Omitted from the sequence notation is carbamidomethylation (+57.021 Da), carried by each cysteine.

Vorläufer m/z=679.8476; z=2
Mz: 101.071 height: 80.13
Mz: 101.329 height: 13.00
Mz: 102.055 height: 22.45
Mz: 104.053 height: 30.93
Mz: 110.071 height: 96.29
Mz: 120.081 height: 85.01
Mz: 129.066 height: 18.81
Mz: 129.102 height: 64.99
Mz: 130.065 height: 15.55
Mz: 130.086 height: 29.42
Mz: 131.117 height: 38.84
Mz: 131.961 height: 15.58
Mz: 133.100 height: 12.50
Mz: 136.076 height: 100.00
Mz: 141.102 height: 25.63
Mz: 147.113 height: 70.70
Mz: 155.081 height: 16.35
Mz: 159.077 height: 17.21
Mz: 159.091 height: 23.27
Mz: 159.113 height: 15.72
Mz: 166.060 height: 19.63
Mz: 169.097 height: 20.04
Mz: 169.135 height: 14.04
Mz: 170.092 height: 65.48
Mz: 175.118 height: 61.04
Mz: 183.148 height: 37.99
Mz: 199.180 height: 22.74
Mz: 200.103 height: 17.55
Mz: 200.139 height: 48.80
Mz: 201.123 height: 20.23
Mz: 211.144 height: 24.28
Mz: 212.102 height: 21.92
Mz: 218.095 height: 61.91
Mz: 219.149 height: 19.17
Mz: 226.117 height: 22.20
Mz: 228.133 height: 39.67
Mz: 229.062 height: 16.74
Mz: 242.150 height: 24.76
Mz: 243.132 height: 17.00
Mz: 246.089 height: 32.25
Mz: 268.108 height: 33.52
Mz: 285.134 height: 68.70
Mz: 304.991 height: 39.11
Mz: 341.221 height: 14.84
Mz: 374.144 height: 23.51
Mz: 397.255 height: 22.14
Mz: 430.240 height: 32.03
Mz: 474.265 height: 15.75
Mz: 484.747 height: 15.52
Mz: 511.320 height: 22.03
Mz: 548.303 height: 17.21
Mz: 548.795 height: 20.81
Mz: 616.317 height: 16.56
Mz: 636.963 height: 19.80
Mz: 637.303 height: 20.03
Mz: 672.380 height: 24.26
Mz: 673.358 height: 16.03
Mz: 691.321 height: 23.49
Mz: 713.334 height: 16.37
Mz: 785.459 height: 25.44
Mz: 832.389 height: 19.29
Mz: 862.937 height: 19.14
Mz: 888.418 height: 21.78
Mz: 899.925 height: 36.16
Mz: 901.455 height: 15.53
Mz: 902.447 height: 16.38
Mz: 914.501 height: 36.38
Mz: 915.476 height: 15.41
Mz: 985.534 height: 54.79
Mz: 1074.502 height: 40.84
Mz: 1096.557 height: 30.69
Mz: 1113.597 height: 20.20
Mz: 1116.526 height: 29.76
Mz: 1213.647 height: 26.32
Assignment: NMQAELFQHLK [99%]
Modified residues: none
Precursor error: -0.4 ppm
Matched intensity: 38%
Observed mass: 1357.681 Da
Explained peaks: 101.071 [immonium Q]; 102.055 [immonium E]; 104.053 [immonium M]; 110.071 [immonium H]; 120.081 [immonium F]; 129.102 [y1-H2O]; 130.086 [y1-NH3]; 147.113 [y1]; 218.095 [a2]; 229.062 [b2-NH3]; 246.089 [b2]; 374.144 [b3]; 397.255 [y3]; 548.303 [y9-H2O++]; 548.795 [y9-NH3++]; 672.380 [y5]; 785.459 [y6]; 914.501 [y7]; 985.534 [y8]; 1096.557 [y9-NH3]; 1113.597 [y9]

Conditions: Proteolysis: trypsin. Acquisition: HCD on Q Exactive HF-X.